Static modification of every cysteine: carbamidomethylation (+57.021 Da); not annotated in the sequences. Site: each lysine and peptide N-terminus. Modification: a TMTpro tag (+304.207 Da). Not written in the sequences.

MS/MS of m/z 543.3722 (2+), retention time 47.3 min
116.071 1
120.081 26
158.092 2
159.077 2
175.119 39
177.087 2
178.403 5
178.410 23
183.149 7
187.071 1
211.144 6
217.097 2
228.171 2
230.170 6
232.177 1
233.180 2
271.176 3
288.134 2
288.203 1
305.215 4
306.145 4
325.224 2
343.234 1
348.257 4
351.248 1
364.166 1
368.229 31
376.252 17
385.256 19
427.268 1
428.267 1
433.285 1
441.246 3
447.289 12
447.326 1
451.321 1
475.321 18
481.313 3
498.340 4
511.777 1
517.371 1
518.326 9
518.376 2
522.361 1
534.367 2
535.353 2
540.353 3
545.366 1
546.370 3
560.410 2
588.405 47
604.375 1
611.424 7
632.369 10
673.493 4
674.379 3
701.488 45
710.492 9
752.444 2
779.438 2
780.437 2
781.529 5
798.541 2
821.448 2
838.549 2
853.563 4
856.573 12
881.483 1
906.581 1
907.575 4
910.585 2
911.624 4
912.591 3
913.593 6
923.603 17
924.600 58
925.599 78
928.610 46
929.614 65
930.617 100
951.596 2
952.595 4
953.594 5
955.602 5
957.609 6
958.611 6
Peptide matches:
  AVLIPIR (0.99)
PTMs: only the fixed ones
Chemical formula: C45[13C]7H93N11[15N]2O11
Theoretical neutral mass: 1084.7293 Da
Precursor error: +0.5 ppm
Protein match: Protein FAM98C (FAM98C, Q17RN3)
Position in protein: 258-264
Species: Homo sapiens
Precursor neutral mass: 1084.730 Da
Order taken from the database: none
Ion assignments:
158.092,y1-NH3+
175.119,y1+
271.176,y2-NH3+
288.203,y2+
305.215,whole tag
348.257,a1+
368.229,y3-NH3+
376.252,b1+
385.256,y3+
447.326,a2+
475.321,b2+
481.313,y4-NH3+
498.340,y4+
534.367,prec-H2O++
560.410,a3+
588.405,b3+
611.424,y5+
673.493,a4+
701.488,b4+
710.492,y6+
798.541,b5+
911.624,b6+

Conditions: Sampled organism(s): Homo sapiens. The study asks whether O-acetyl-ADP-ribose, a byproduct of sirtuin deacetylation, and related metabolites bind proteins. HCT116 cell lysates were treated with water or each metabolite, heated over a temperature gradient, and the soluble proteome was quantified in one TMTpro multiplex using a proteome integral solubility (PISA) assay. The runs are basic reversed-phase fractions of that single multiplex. Conditions of this sample: strain: HCT116; material: cell lysate; extract: soluble fraction after 48-58 °C heat gradient; multiplexed treatments: water control, O-acetyl-ADP-ribose, ADP-ribose, nicotinamide, NAD, AMP (1 mM each). Proteins were subjected to digestion with trypsin. Spectra from Orbitrap Fusion Lumos, fragmentation method HCD.